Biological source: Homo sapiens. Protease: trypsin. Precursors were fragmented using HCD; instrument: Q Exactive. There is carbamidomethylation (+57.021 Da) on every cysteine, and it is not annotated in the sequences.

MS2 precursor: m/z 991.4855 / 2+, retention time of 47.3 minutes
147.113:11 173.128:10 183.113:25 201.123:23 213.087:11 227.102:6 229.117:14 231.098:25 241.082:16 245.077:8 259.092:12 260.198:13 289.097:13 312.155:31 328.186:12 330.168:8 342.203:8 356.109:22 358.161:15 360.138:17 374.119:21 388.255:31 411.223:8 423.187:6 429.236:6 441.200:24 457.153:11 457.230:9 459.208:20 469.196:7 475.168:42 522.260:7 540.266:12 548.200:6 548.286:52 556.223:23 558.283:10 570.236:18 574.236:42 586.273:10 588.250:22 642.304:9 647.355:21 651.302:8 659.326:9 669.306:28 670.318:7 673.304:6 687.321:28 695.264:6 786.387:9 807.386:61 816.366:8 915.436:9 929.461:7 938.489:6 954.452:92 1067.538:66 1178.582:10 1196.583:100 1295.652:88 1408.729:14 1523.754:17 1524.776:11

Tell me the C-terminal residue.
The residue is lysine (K).

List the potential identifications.
VTEEDIVELFCVCGALK 99%

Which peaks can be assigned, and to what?
147.113 y1, 173.128 a2, 183.113 b2-H2O, 201.123 b2, 213.087 TE-H2O internal, 229.117 DI internal, 231.098 TE internal, 241.082 EE-H2O internal, 245.077 ED internal, 259.092 EE internal, 260.198 y2, 289.097 CGA internal, 312.155 b3-H2O, 328.186 DIV internal, 330.168 b3, 342.203 IVE internal, 356.109 EED-H2O internal, 358.161 EDI internal, 360.138 TEE internal, 374.119 EED internal, 388.255 y4, 441.200 b4-H2O, 457.230 EDIV internal, 459.208 b4, 475.168 TEED internal, 548.286 y5, 556.223 b5-H2O, 574.236 b5, 647.355 y6, 659.326 a6, 669.306 b6-H2O, 687.321 b6, 786.387 b7, 807.386 y7, 915.436 b8, 954.452 y8, 1067.538 y9, 1178.582 y10-H2O, 1196.583 y10, 1295.652 y11, 1408.729 y12, 1523.754 y13

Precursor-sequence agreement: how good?
By calculation the m/z is 991.4841, which means an error of +1.4 ppm.

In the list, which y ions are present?
y1, y2, y4, y5, y6, y7, y8, y9, y10, y11, y12 and y13.

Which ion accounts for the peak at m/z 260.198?
Peak m/z 260.198 -> y2: the last 2 residues (LK), charge 1+.

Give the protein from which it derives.
Polymerase delta-interacting protein 3 (POLDIP3, Q9BY77), residues 291 to 307.